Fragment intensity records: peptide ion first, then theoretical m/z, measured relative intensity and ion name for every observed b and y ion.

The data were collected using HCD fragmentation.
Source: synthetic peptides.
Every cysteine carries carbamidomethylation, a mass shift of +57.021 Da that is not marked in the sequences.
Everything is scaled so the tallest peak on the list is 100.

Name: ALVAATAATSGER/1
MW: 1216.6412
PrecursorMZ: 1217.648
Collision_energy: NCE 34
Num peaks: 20
175.119 100 y_1+
185.128 16 b_2+
284.197 40 b_3+
304.162 5 y_2+
355.234 40 b_4+
361.183 19 y_3+
426.271 32 b_5+
448.215 21 y_4+
527.319 26 b_6+
549.263 13 y_5+
598.356 24 b_7+
620.300 13 y_6+
669.393 18 b_8+
691.337 19 y_7+
770.441 11 b_9+
792.385 7 y_8+
863.422 10 y_9+
934.459 6 y_10+
1033.527 8 y_11+
1043.537 6 b_12+

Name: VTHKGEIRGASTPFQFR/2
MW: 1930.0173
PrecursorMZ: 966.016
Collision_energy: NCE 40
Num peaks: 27
175.119 100 y_1+
201.123 7 b_2+
322.187 19 y_2+
338.182 49 b_3+
450.246 16 y_3+
466.277 28 b_4+
523.299 12 b_5+
583.807 6 y_10++
597.314 6 y_4+
619.336 5 b_12++
640.349 28 y_11++
652.341 24 b_6+
694.367 45 y_5+
704.870 6 y_12++
733.381 9 y_13++
741.397 7 b_14++
765.425 11 b_7+
795.415 12 y_6+
797.428 11 y_14++
805.426 6 b_15++
865.958 14 y_15++
882.447 17 y_7+
916.482 5 y_16++
921.526 9 b_8+
953.484 13 y_8+
1010.505 65 y_9+
1237.665 10 b_12+

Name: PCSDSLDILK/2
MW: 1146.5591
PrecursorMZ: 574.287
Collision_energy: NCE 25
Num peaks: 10
147.113 71 y_1+
258.091 100 b_2+
260.197 41 y_2+
373.281 25 y_3+
460.150 24 b_4+
525.760 25 y_9++
775.293 37 b_7+
888.377 23 b_8+
890.483 100 y_8+
1050.514 68 y_9+

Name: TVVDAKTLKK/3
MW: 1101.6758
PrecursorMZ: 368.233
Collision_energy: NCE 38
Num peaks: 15
147.113 83 y_1+
201.123 52 b_2+
245.173 1 y_4++
275.208 87 y_2+
309.221 10 y_5++
344.739 22 y_6++
388.292 40 y_3+
402.253 25 y_7++
451.787 7 y_8++
489.340 100 y_4+
614.351 3 b_6+
617.434 31 y_5+
688.472 41 y_6+
803.499 55 y_7+
902.567 5 y_8+

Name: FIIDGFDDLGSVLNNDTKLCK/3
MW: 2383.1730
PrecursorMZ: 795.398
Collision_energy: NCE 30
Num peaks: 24
147.113 7 y_1+
261.160 100 b_2+
307.143 26 y_2+
374.244 6 b_3+
420.228 14 y_3+
489.271 8 b_4+
548.323 9 y_4+
553.287 5 y_9++
649.370 11 y_5+
674.848 10 y_12++
764.397 9 y_6+
788.904 11 y_14++
846.417 16 y_15++
878.440 12 y_7+
919.951 14 y_16++
948.462 46 y_17++
992.483 30 y_8+
1005.975 77 y_18++
1062.518 75 y_19++
1105.567 30 y_9+
1204.635 11 y_10+
1291.667 14 y_11+
1348.689 30 y_12+
1461.773 7 y_13+

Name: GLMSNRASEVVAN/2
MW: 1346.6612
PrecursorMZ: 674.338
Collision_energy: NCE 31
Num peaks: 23
133.061 79 y_1+
171.113 14 b_2+
204.098 65 y_2+
302.153 3 b_3+
303.166 13 y_3+
402.235 1 y_4+
409.203 2 b_8++
473.724 23 b_9++
480.249 3 y_9++
523.258 29 b_10++
523.765 14 y_10++
572.793 6 b_11++
659.329 5 b_6+
730.366 6 b_7+
817.398 5 b_8+
845.448 1 y_8+
946.441 67 b_9+
959.490 2 y_9+
1045.510 100 b_10+
1046.522 43 y_10+
1144.578 70 b_11+
1177.563 3 y_11+
1215.615 21 b_12+

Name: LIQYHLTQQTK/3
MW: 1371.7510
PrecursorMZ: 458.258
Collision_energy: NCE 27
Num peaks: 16
147.113 10 y_1+
227.175 25 b_2+
248.160 12 y_2+
328.182 2 b_5++
355.234 3 b_3+
376.219 4 y_3+
428.238 41 y_7++
504.278 7 y_4+
509.769 35 y_8++
573.799 78 y_9++
605.325 38 y_5+
630.341 100 y_10++
655.356 5 b_5+
718.409 34 y_6+
855.468 30 y_7+
1018.532 13 y_8+